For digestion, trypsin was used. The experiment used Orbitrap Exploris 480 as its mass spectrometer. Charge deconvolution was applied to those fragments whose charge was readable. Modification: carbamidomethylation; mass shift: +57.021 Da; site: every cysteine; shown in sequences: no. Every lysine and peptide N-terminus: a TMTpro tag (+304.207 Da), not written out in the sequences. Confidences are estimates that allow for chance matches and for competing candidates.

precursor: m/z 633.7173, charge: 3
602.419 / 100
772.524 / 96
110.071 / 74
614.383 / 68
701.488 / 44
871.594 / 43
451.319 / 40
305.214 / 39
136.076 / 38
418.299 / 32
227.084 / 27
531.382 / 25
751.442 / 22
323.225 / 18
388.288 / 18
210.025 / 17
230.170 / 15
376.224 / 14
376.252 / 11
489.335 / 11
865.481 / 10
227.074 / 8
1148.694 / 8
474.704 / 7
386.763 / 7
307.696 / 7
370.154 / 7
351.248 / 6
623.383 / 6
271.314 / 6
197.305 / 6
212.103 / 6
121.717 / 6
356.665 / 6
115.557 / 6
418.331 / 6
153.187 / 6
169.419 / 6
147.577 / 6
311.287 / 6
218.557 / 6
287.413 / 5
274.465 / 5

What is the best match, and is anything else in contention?
ILAVAVYNHYK (very high)

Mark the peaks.
immonium H 110.071
immonium Y 136.076
intact tag 305.214
y2++ 307.696
y3++ 376.224
b1 418.299
y1 451.319
b2 531.382
b3 602.419
y2 614.383
b4 701.488
y3 751.442
b5 772.524
y4 865.481
b6 871.594
b8 1148.694

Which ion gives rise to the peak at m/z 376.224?
m/z 376.224 is labelled y3++, which refers to the last 3 residues (HYK), charge 2+.